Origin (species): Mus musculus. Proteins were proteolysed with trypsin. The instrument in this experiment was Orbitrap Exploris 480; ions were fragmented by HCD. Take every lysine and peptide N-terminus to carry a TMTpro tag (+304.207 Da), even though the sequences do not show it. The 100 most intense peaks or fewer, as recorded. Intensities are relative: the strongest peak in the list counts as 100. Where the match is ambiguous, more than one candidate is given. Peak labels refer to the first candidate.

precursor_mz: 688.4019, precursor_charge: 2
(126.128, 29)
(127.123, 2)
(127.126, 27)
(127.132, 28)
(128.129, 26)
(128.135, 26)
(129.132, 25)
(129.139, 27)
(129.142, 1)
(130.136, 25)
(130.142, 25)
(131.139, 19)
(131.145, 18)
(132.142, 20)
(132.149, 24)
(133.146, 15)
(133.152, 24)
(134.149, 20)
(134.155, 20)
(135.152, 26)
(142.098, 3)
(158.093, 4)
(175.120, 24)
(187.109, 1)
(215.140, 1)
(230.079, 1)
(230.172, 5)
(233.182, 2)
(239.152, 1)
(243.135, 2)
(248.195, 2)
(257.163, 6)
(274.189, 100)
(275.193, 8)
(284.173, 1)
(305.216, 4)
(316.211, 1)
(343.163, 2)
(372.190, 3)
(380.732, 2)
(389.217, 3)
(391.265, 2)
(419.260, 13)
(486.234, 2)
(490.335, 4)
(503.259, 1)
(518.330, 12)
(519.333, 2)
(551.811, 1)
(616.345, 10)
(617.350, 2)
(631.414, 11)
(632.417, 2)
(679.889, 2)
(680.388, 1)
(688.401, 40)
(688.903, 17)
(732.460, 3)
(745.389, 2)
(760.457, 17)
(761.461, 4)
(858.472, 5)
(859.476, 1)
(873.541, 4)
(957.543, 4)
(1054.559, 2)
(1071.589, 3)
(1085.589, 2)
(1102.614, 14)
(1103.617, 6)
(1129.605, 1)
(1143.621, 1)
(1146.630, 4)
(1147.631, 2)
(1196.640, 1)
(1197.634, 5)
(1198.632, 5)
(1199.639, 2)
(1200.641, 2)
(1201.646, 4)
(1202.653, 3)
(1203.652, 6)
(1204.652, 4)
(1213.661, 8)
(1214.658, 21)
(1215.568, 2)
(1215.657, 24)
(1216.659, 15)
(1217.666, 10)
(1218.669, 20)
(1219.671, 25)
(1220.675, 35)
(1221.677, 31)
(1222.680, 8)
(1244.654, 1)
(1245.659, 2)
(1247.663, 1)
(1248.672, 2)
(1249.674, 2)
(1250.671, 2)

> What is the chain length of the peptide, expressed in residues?
9 amino acid residues.

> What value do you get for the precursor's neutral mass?
Using (m/z − 1.00728) × 2, the mass is 1374.789 Da.

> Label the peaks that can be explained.
| m/z | ion |
|---|---|
| 175.120 | y1 |
| 274.189 | y2 |
| 389.217 | y3 |
| 503.259 | y4 |
| 616.345 | y5 |
| 745.389 | y6 |
| 858.472 | y7 |
| 957.543 | y8 |
| 419.260 | b1 |
| 518.330 | b2 |
| 631.414 | b3 |
| 760.457 | b4 |
| 873.541 | b5 |
| 1102.614 | b7 |
| 158.093 | y1-NH3 |
| 257.163 | y2-NH3 |
| 372.190 | y3-NH3 |
| 486.234 | y4-NH3 |
| 1085.589 | b7-NH3 |
| 391.265 | a1 |
| 490.335 | a2 |
| 732.460 | a4 |
| 679.889 | p-NH3(2+) |
| 688.401 | p(2+) |
| 215.140 | LE-CO internal |
| 230.079 | ND internal |
| 243.135 | LE internal |
| 343.163 | LND internal |
| 305.216 | cleaved tag |
| 126.128 | tag reporter |
| 127.123 | tag reporter |
| 127.126 | tag reporter |
| 127.132 | tag reporter |
| 128.129 | tag reporter |
| 128.135 | tag reporter |
| 129.132 | tag reporter |
| 129.139 | tag reporter |
| 129.142 | tag reporter |
| 130.136 | tag reporter |
| 130.142 | tag reporter |
| 131.139 | tag reporter |
| 131.145 | tag reporter |
| 132.142 | tag reporter |
| 132.149 | tag reporter |
| 133.146 | tag reporter |
| 133.152 | tag reporter |
| 134.149 | tag reporter |
| 134.155 | tag reporter |
| 135.152 | tag reporter |
| 275.193 | y2 M+1 |
| 519.333 | b2 M+1 |
| 617.350 | y5 M+1 |
| 632.417 | b3 M+1 |
| 680.388 | p-NH3(2+) M+1 |
| 688.903 | p(2+) M+1 |
| 761.461 | b4 M+1 |
| 859.476 | y7 M+1 |
| 1103.617 | b7 M+1 |

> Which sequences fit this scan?
NVLELNDVR (99%)

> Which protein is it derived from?
Receptor-type tyrosine-protein phosphatase delta (Ptprd, Q64487), residues 287 to 295.

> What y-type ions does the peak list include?
y1, y2, y3, y4, y5, y6, y7 and y8.

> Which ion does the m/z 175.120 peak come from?
You are looking at y1 at m/z 175.120, which corresponds to the last residue (R), charge 1+.